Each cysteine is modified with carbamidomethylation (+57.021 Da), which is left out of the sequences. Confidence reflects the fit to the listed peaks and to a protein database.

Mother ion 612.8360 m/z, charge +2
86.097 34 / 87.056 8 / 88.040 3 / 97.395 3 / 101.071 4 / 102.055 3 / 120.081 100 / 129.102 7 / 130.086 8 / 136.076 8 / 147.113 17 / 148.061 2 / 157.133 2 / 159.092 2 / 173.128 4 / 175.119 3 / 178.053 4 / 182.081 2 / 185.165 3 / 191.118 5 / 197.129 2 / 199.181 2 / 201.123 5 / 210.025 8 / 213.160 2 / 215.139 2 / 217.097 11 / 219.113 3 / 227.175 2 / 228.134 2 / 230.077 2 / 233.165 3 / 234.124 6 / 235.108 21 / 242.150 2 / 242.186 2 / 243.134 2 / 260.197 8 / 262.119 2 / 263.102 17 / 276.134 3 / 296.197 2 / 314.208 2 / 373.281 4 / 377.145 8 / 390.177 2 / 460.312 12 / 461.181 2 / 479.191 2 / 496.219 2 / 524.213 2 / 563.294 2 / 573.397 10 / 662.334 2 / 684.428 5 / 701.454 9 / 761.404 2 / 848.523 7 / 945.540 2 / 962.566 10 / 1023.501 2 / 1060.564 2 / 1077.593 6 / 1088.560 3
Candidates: {"FDNFQLSLLK": 0.99}
Modifications: none
Intensity explained: 80%
Protein: STI1 domain-containing protein (PLOB_00046964, A0ABN8PRW5)
Residues: 5-14
Organism: Porites lobata
Measured neutral mass: 1223.657 Da
Residues whose order the peaks leave open: none
Matched peaks:
86.097  immonium L/I
87.056  immonium N
88.040  immonium D
101.071  immonium Q
120.081  immonium F
129.102  y1-H2O
130.086  y1-NH3
147.113  y1
173.128  internal LS-CO
199.181  internal LL-CO
201.123  internal LS
227.175  internal LL
230.077  internal DN
234.124  internal NF-CO
235.108  a2
242.150  internal QL
242.186  y2-H2O
260.197  y2
262.119  internal NF
263.102  b2
276.134  internal FQ
296.197  internal LSL-H2O
314.208  internal LSL
373.281  y3
377.145  b3
390.177  internal NFQ
460.312  y4
496.219  a4
524.213  b4
573.397  y5
684.428  y6-NH3
701.454  y6
848.523  y7
945.540  y8-NH3
962.566  y8
1077.593  y9

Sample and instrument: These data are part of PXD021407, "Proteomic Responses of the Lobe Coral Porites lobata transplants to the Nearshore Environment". Organism(s): Porites lobata. Sample conditions: material: coral fragment; extract: host S9 post-mitochondrial protein fraction, tryptic digest. The digesting enzyme was trypsin. The instrument was Q Exactive, and the fragmentation method was HCD.